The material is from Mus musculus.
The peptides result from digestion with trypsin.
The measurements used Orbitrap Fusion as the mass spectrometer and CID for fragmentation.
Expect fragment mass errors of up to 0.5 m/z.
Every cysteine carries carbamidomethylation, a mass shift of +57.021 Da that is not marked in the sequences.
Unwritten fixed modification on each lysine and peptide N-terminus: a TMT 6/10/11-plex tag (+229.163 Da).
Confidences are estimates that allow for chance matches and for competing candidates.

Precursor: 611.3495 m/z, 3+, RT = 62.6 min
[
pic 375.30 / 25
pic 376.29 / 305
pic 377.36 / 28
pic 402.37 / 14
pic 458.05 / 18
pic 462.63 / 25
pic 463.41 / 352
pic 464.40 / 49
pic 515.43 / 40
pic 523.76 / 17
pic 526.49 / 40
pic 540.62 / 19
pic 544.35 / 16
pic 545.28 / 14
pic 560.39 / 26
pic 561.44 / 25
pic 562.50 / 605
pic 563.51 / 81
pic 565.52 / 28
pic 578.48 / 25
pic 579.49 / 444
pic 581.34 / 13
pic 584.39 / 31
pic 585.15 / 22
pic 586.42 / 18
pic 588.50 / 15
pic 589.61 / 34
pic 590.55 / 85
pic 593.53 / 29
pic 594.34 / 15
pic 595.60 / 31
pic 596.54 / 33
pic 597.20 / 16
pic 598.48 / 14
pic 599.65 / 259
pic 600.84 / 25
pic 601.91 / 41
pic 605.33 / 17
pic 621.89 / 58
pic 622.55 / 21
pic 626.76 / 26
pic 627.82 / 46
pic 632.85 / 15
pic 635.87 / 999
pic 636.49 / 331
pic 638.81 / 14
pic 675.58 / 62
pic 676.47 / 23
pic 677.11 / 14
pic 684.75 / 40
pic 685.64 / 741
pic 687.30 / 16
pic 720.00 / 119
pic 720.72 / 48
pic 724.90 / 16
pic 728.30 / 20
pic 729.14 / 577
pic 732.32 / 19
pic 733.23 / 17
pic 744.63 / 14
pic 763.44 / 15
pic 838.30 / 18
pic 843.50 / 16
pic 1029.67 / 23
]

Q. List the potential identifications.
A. HVDYVADQIVSK
Est. probability: 0.99

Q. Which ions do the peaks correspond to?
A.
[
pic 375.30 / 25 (?)
pic 376.29 / 305 (y1)
pic 377.36 / 28 (y1+i)
pic 402.37 / 14 (?)
pic 458.05 / 18 (?)
pic 462.63 / 25 (?)
pic 463.41 / 352 (y2)
pic 464.40 / 49 (y2+i)
pic 515.43 / 40 (b7(2+))
pic 523.76 / 17 (?)
pic 526.49 / 40 (?)
pic 540.62 / 19 (?)
pic 544.35 / 16 (?)
pic 545.28 / 14 (?)
pic 560.39 / 26 (?)
pic 561.44 / 25 (?)
pic 562.50 / 605 (y3)
pic 563.51 / 81 (y3+i)
pic 565.52 / 28 (?)
pic 578.48 / 25 (?)
pic 579.49 / 444 (b8(2+))
pic 581.34 / 13 (?)
pic 584.39 / 31 (?)
pic 585.15 / 22 (?)
pic 586.42 / 18 (?)
pic 588.50 / 15 (?)
pic 589.61 / 34 (?)
pic 590.55 / 85 (?)
pic 593.53 / 29 (?)
pic 594.34 / 15 (?)
pic 595.60 / 31 (?)
pic 596.54 / 33 (?)
pic 597.20 / 16 (?)
pic 598.48 / 14 (?)
pic 599.65 / 259 (?)
pic 600.84 / 25 (?)
pic 601.91 / 41 (?)
pic 605.33 / 17 (?)
pic 621.89 / 58 (?)
pic 622.55 / 21 (?)
pic 626.76 / 26 (?)
pic 627.82 / 46 (?)
pic 632.85 / 15 (?)
pic 635.87 / 999 (b9(2+))
pic 636.49 / 331 (?)
pic 638.81 / 14 (?)
pic 675.58 / 62 (y4)
pic 676.47 / 23 (y4+i)
pic 677.11 / 14 (?)
pic 684.75 / 40 (?)
pic 685.64 / 741 (b10(2+))
pic 687.30 / 16 (?)
pic 720.00 / 119 (b11-H2O(2+))
pic 720.72 / 48 (?)
pic 724.90 / 16 (?)
pic 728.30 / 20 (?)
pic 729.14 / 577 (b11(2+))
pic 732.32 / 19 (?)
pic 733.23 / 17 (?)
pic 744.63 / 14 (?)
pic 763.44 / 15 (?)
pic 838.30 / 18 (?)
pic 843.50 / 16 (?)
pic 1029.67 / 23 (b7)
]

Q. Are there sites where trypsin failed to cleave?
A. Missed sites: 0.

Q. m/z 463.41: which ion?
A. The ion at m/z 463.41 is y2, corresponding to the last 2 residues (SK), charge 1+.